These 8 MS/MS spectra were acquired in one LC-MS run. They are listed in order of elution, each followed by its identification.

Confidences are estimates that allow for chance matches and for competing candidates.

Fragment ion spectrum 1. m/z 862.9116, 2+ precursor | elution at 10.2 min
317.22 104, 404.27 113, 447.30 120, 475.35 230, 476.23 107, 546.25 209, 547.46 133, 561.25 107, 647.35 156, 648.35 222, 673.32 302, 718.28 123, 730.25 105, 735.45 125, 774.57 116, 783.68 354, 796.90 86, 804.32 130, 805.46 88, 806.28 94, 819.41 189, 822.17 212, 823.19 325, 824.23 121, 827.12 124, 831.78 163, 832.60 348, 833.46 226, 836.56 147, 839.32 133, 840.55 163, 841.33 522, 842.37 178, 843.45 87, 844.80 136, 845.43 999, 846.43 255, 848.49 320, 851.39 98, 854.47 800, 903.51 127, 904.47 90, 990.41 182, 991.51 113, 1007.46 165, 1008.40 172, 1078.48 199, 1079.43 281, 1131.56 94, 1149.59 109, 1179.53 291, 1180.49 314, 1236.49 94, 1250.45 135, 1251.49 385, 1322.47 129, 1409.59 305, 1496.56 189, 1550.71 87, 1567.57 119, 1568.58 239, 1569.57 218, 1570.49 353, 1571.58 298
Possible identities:
#1 (+229.16)-SSAATANASSASC(+125.05)SR	0.99
Formula: C64[13C]4H114N21[15N]O28S
Precursor error: +5.1 ppm
Matched intensity: 27%
Protein: Cytoskeleton-associated protein 4 (Ckap4, Q8BMK4)
Assignments:
317.22: b1
404.27: b2
447.30: a3 or y8^2
475.35: b3
546.25: b4
647.35: b5
648.35: y5
718.28: b6 or y6-NH3
735.45: y6
822.17: y7
832.60: b7
833.46: b7+i
903.51: b8
904.47: b8+i
990.41: b9 or y9-NH3
1007.46: y9
1078.48: y10
1131.56: b11-NH3
1179.53: y11
1250.45: y12
1550.71: b14

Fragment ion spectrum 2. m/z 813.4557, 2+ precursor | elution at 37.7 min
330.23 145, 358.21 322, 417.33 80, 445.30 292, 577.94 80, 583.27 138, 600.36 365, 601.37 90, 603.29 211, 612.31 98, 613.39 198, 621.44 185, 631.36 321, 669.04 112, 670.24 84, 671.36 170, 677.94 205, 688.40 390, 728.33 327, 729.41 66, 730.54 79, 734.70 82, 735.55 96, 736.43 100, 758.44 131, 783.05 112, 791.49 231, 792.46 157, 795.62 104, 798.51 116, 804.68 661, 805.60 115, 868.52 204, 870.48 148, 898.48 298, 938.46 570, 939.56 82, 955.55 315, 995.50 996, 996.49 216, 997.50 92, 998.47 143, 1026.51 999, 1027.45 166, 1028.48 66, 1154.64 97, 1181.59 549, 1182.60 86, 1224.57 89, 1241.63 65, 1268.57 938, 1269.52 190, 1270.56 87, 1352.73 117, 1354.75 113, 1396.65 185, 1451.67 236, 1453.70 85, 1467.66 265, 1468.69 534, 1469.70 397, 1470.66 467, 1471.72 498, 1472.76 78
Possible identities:
#1 (+229.16)-QSWGPLGAPTQVR	0.99
Formula: C70[13C]4H117N20[15N]O20
Precursor error: +4.9 ppm
Matched intensity: 64%
Protein: Coiled-coil domain-containing protein 22 (Ccdc22, Q9JIG7)
Assignments:
330.23: a1
358.21: b1
417.33: a2
445.30: b2
583.27: y5-NH3
600.36: y5
601.37: y5+i
603.29: a3
613.39: b3-H2O
631.36: b3
671.36: y6
688.40: b4
728.33: y7
729.41: y7+i
804.68: precursor-H2O^2
870.48: a6
898.48: b6
938.46: y9
939.56: y9+i
955.55: b7
995.50: y10
996.49: y10+i
1026.51: b8
1027.45: b8+i
1181.59: y11
1182.60: y11+i
1224.57: b10
1268.57: y12
1269.52: y12+i
1352.73: b11
1451.67: b12

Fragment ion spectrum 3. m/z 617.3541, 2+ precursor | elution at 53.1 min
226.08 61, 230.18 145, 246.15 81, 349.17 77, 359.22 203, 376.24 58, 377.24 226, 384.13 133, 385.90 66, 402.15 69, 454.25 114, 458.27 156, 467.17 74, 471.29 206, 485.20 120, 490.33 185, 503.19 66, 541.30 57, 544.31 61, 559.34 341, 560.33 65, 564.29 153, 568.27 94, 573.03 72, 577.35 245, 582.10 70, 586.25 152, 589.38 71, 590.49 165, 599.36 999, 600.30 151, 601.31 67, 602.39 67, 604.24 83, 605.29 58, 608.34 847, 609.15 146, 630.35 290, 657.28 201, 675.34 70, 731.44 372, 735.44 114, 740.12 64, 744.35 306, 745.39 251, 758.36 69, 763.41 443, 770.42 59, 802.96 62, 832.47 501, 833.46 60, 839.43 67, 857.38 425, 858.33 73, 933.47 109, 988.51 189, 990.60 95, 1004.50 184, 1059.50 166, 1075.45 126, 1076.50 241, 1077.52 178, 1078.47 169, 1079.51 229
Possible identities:
#1 (+229.16)-FLSWPQAR	0.99
Formula: C56[13C]4H89N14[15N]O13
Precursor error: +5.5 ppm
Matched intensity: 43%
Protein: Transmembrane protein 176B (Tmem176b, Q9R1Q6)
Assignments:
246.15: y2
349.17: a1
377.24: b1
454.25: y4-NH3
471.29: y4
490.33: b2
559.34: b3-H2O
577.35: b3
608.34: precursor-H2O^2
657.28: y5
735.44: a4
744.35: y6
763.41: b4
832.47: a5
839.43: y7-H2O
857.38: y7
858.33: y7+i
988.51: b6
1059.50: b7

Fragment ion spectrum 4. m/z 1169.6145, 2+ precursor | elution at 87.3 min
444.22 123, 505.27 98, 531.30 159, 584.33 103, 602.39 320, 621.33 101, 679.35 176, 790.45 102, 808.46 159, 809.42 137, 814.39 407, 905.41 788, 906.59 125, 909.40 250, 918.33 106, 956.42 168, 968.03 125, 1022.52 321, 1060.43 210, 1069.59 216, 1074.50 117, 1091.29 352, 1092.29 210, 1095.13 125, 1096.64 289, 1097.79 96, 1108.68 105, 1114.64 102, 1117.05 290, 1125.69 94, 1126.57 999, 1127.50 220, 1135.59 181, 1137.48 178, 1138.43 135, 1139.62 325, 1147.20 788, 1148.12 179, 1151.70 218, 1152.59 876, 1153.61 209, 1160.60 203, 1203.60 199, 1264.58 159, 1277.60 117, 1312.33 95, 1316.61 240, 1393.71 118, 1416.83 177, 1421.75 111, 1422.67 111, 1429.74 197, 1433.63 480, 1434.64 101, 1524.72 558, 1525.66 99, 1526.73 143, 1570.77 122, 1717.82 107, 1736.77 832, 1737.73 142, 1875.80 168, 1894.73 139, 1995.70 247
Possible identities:
#1 (+229.16)-ITSAPDMEEILTESESK(+229.16)	0.99
Formula: C94[13C]8H170N20[15N]2O37S
Precursor error: +5.0 ppm
Matched intensity: 36%
Protein: Translin-associated protein X (Tsnax, Q9QZE7)
Assignments:
444.22: b2
531.30: b3
584.33: b4-H2O
602.39: b4
679.35: y4
790.45: y5-H2O
808.46: y5
814.39: b6
909.40: y6
1022.52: y7
1074.50: b8
1135.59: y8
1160.60: precursor-H2O^2
1203.60: b9
1264.58: y9
1316.61: b10
1393.71: y10
1429.74: b11
1524.72: y11
1525.66: y11+i
1736.77: y13
1737.73: y13+i
1875.80: b15
1894.73: y15

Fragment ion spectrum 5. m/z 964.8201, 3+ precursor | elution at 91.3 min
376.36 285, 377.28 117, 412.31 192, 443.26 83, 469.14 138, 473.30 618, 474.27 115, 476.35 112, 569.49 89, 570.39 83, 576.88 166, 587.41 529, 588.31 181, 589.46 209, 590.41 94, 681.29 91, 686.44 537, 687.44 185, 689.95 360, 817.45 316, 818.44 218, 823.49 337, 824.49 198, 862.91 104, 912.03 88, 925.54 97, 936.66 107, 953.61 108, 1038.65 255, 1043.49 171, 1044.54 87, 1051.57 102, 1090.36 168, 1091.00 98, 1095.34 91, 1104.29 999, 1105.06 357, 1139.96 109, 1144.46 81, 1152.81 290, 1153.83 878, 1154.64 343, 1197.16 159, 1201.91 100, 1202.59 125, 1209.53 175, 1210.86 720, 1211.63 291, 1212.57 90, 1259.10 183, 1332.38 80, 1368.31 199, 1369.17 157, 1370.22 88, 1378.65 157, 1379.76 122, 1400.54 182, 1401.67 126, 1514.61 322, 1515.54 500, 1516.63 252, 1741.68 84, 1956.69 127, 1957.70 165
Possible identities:
#1 (+229.16)-FVLC(+125.05)PEC(+125.05)ENPETDLHVNPK(+229.16)	0.99
Formula: C123[13C]8H200N28[15N]2O39S2
Precursor error: +5.0 ppm
Matched intensity: 66%
Protein: Eukaryotic translation initiation factor 5 (Eif5, P59325)
Assignments:
376.36: y1
412.31: y5^2
473.30: y2
474.27: y2+i
476.35: b2
576.88: y8^2
587.41: y3
588.31: y3+i
589.46: b3
590.41: b3+i
686.44: y4
687.44: y4+i
689.95: y10^2
817.45: b4
823.49: y5
824.49: y5+i
925.54: y13^2
936.66: y6
1038.65: y15^2
1043.49: b6
1044.54: b6+i
1051.57: y7
1104.29: b15^2
1152.81: y16^2 or y8
1153.83: b16^2
1209.53: y17^2
1210.86: b17^2
1259.10: b18^2 or y18^2
1378.65: y10
1379.76: y10+i
1400.54: b8
1401.67: b8+i
1514.61: b9

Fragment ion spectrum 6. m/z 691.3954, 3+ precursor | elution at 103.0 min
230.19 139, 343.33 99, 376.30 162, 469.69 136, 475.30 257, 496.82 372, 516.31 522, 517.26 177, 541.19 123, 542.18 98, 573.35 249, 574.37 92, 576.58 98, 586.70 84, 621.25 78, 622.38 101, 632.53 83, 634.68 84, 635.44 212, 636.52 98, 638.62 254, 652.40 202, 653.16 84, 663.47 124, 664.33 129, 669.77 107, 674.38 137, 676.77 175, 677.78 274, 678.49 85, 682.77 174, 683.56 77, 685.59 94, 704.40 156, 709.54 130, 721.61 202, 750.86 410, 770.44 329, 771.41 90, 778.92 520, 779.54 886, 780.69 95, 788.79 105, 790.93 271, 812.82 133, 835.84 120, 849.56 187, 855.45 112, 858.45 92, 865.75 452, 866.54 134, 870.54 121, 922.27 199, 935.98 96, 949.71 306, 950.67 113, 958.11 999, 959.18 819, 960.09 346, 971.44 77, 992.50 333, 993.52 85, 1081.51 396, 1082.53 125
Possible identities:
#1 (+229.16)-ITEMPGIIK(+229.16)DLC(+125.05)R	0.99
Formula: C86[13C]8H160N20[15N]2O25S2
Precursor error: +3.3 ppm
Matched intensity: 25%
Protein: DnaJ heat shock protein family (Hsp40) member C13 (Dnajc13, D4AFX7)
Assignments:
343.33: b1
516.31: y3
517.26: y3+i
573.35: b3
574.37: b3+i
704.40: b4
721.61: b9^2
750.86: y10^2
778.92: b10^2
835.84: b11^2
858.45: b6
865.75: y12^2
949.71: b12^2

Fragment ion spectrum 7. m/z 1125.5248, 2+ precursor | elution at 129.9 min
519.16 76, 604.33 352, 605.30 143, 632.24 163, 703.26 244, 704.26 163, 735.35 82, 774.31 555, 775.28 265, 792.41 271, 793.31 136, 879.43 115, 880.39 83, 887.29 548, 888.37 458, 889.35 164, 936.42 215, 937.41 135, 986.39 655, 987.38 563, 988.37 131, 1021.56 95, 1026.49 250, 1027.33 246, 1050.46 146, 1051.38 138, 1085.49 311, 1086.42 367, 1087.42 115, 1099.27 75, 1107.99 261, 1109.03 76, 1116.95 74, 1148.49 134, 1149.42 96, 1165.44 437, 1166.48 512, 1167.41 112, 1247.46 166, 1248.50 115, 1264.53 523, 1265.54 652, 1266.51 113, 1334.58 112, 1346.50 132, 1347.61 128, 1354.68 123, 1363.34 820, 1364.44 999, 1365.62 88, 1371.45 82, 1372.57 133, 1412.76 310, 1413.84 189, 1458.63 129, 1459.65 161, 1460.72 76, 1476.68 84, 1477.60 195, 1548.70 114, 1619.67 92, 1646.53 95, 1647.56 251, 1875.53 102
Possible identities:
#1 (+42.01)-MDDDIAALVVDNGSGMC(+125.05)K(+229.16)	0.99
Formula: C90[13C]4H153N22[15N]O34S3
Precursor error: +5.9 ppm
Matched intensity: 43%
Protein: Actin, cytoplasmic 1 (Actb, P60710)
Assignments:
519.16: b4
604.33: y2
605.30: y2+i
632.24: b5
703.26: b6
735.35: y3
774.31: b7
775.28: b7+i
792.41: y4
793.31: y4+i
879.43: y5
880.39: y5+i
887.29: b8
936.42: y6
937.41: y6+i
986.39: b9
1050.46: y7
1085.49: b10
1148.49: y8-NH3
1149.42: y8-NH3+i
1165.44: y8
1247.46: y9-NH3
1248.50: y9-NH3+i
1264.53: y9
1371.45: b13
1458.63: b14
1459.65: y11-NH3
1460.72: y11-NH3+i
1476.68: y11

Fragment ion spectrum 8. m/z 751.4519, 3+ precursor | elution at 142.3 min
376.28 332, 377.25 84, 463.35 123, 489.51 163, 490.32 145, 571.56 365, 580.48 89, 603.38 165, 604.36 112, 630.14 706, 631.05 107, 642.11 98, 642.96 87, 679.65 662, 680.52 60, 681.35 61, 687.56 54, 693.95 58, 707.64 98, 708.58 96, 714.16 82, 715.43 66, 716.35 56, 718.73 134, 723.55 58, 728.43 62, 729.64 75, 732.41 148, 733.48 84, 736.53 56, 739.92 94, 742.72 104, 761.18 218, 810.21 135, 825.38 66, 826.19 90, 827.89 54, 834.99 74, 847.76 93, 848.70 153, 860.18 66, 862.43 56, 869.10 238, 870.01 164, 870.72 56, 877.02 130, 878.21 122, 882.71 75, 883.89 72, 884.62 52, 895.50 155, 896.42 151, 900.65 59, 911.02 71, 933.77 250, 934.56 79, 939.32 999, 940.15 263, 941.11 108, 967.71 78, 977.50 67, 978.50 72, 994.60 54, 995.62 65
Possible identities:
#1 (+229.16)-VIPAVSISYVVYENLK(+229.16)	0.90
Formula: C101[13C]8H176N20[15N]2O28
Precursor error: +4.7 ppm
Matched intensity: 46%
Protein: Mitochondrial adenyl nucleotide antiporter SLC25A25 (Slc25a25, A2ASZ8)
Assignments:
376.28: y1
377.25: y1+i
571.56: b9-H2O^2
580.48: b9^2
603.38: y3
630.14: b10^2
679.65: b11^2
715.43: y4-NH3
732.41: y4
733.48: y4+i
761.18: b12^2
895.50: y5
939.32: b15^2
977.50: y6-NH3
994.60: y6

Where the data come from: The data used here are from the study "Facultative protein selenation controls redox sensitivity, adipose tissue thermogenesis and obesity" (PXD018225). Organism of origin: Mus musculus. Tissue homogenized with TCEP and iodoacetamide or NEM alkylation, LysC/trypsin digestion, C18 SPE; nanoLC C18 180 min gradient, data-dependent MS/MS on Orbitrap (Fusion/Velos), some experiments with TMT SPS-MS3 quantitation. Digestion: trypsin. The instrument in this experiment was LTQ Orbitrap Velos; ions were fragmented by CID. Fragment masses are of low resolution, good to about 0.5 m/z.